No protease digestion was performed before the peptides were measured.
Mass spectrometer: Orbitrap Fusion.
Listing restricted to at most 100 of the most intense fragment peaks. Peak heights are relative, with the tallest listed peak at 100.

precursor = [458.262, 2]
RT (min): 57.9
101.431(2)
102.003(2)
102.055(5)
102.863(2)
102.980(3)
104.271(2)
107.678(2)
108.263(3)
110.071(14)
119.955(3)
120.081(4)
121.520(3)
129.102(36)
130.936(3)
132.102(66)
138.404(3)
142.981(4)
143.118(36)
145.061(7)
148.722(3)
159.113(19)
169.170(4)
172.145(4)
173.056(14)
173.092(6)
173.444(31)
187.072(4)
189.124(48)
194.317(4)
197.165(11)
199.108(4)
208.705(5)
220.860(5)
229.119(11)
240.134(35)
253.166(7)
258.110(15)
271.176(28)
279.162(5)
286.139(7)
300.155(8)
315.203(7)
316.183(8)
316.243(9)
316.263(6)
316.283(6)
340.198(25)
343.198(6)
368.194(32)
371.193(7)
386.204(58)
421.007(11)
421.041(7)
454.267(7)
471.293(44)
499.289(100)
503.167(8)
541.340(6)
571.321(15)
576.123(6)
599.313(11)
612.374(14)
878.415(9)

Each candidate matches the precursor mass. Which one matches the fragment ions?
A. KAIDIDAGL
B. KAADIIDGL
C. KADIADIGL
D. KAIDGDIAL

Best fit: B
Matching the b and y ions to the spectrum gives 3 for A, 6 for B, 3 for C and 1 for D.

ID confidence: 99%
Peak annotations:
499.29,b5+
132.10,y1+
386.20,b4+
189.12,y2+
471.29,a5+
368.19,b4-H2O+
271.18,b3+
258.11,int(AAD)
173.06,int(DG)
612.37,b6+
229.12,int(DI)
300.16,int(ADI)
253.17,b3-H2O+
371.19,int(AADI)
286.14,y3-H2O+
145.06,int(DG-CO)
187.07,int(AD)
172.15,a2+